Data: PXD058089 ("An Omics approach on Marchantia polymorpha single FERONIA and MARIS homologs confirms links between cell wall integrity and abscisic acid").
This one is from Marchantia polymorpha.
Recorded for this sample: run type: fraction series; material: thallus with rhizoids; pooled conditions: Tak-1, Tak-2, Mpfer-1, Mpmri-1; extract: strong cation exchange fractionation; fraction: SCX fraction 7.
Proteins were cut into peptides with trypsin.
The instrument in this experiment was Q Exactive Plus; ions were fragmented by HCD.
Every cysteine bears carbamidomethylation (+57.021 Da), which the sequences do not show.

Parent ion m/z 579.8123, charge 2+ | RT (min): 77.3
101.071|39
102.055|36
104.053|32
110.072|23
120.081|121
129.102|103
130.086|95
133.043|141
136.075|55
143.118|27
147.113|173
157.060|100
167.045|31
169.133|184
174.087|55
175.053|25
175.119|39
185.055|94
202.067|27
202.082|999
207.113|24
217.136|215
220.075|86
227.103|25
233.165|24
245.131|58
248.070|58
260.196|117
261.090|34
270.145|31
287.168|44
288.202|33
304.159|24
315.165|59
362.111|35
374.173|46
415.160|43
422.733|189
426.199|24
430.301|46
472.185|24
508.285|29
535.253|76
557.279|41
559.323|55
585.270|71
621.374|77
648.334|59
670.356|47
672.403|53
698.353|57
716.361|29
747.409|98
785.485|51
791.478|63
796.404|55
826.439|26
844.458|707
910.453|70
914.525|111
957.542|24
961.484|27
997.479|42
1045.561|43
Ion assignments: 147.113 y1 +K, 260.196 y2 +L, 430.301 y4 +GL, 747.409 y7 +GME, 844.458 y8 +P, 422.733 y8++, 957.542 y9 +I, 202.082 b2 +SN, 315.165 b3 +I, 129.102 y1-H2O, 130.086 y1-NH3, 826.439 y8-H2O, 185.055 b2-NH3, 174.087 a2, 287.168 a3, 261.090 internal ME, 472.185 internal PGMEG, 585.270 internal PGMEGL, 102.055 imm E, 104.053 imm M
Peptide matches:
- SNIPGMEGLLK [0.99]
Formula: C50H87N13O16S | Monoisotopic mass: 1157.6114 Da | Organism: Marchantia polymorpha | Residues whose order the peaks leave open: S1-N2, G5-E7, G8-L9